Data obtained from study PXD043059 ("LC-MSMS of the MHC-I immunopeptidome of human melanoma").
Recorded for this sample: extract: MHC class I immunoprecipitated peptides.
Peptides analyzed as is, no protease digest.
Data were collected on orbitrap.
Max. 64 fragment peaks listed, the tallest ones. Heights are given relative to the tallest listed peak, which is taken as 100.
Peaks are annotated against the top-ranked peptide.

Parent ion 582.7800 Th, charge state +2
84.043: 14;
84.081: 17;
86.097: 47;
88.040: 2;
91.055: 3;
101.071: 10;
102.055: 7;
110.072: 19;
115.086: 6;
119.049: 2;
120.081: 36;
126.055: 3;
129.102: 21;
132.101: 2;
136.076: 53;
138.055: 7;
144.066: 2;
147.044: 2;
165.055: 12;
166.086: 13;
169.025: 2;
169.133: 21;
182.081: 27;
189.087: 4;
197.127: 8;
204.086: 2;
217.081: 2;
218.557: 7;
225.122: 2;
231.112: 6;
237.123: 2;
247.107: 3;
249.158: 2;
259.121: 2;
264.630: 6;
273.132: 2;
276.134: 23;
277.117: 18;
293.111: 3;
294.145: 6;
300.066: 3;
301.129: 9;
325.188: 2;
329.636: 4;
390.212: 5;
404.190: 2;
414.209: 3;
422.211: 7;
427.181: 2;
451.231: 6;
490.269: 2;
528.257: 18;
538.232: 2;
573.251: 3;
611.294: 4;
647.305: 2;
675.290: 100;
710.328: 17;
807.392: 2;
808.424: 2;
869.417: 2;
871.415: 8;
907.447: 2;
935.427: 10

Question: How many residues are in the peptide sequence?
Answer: Residue count: 9.

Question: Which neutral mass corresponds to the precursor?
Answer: Subtract 1.00728 from the m/z and multiply the result by 2: 1163.545 Da.

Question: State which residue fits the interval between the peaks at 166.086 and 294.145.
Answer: Measured gap 128.059 versus residue mass 128.059: a match to glutamine (Q).

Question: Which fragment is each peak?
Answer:
- 166.09: y(1) +F
- 294.15: y(2) +Q
- 490.27: y(4) +PV
- 301.13: b(2) +HY
- 414.21: b(3) +I
- 528.26: b(4) +N
- 264.63: b(4)^2
- 675.29: b(5) +M[Oxidation]
- 871.42: b(7) +PV
- 276.13: y(2)-H2O
- 277.12: y(2)-NH3
- 611.29: b(5)-CH4SO
- 329.64: b(5)-NH3^2
- 273.13: a(2)
- 169.13: int PV-CO
- 197.13: int PV
- 325.19: int PVQ
- 538.23: int YINM[Oxidation]
- 84.04: imm. Q-NH3
- 86.10: imm. L/I
- 101.07: imm. Q
- 110.07: imm. H
- 120.08: imm. F
- 136.08: imm. Y

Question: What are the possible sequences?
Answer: HYINM[Oxidation]PVQF - almost certain, 99%

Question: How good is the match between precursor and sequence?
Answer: The calculated m/z is 582.7790, so the error is +1.8 ppm.

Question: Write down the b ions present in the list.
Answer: b2, b3, b4, b5 and b7.

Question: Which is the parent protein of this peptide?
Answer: Centrosomal protein of 192 kDa (CEP192, Q8TEP8), residues 2495 to 2503.